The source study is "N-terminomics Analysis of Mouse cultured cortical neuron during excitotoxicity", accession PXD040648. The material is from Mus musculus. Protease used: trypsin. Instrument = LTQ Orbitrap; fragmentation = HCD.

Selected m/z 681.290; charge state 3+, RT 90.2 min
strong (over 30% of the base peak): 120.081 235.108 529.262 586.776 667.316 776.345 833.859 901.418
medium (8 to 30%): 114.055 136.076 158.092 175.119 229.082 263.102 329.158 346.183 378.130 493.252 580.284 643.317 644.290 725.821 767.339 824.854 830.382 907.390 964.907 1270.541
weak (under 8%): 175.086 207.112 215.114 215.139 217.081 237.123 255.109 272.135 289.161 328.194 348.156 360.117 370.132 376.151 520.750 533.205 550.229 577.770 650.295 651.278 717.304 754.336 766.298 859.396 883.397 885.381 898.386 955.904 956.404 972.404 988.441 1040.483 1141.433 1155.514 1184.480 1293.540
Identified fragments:
m/z 175.119: y1
m/z 289.161: y3
m/z 346.183: y4
m/z 493.252: y5
m/z 580.284: y6
m/z 667.316: y7
m/z 830.382: y8
m/z 901.418: y9
m/z 529.262: y10^2
m/z 586.776: y11^2
m/z 644.290: y12^2
m/z 725.821: y13^2
m/z 776.345: y14^2
m/z 833.859: y15^2
m/z 907.390: y16^2
m/z 964.907: y17^2
m/z 114.055: b1
m/z 229.082: b2
m/z 376.151: b3
m/z 1141.433: b9
m/z 158.092: y1-NH3
m/z 215.114: y2-NH3
m/z 272.135: y3-NH3
m/z 329.158: y4-NH3
m/z 650.295: y7-NH3
m/z 1040.483: y10-NH3
m/z 520.750: y10-NH3^2
m/z 1155.514: y11-NH3
m/z 577.770: y11-H2O^2
m/z 1270.541: y12-NH3
m/z 717.304: y13-NH3^2
m/z 767.339: y14-H2O^2
m/z 824.854: y15-H2O^2
m/z 898.386: y16-H2O^2
m/z 955.904: y17-H2O^2
m/z 766.298: b13-H2O^2
m/z 348.156: a3
m/z 207.112: internal-AY-CO
m/z 217.081: internal-DT
m/z 235.108: internal-AY
m/z 263.102: internal-DF
m/z 378.130: internal-DFD
m/z 550.229: internal-YDDR
m/z 120.081: immonium F
m/z 136.076: immonium Y
m/z 956.404: y17-H2O^2+i
Match: [+42.0106]-ADFDTYDDRAYSSFGGGR
Assignment confidence: firm, 99%
Modifications: acetylation on the N-terminus | Chemical formula: C88H120N24O33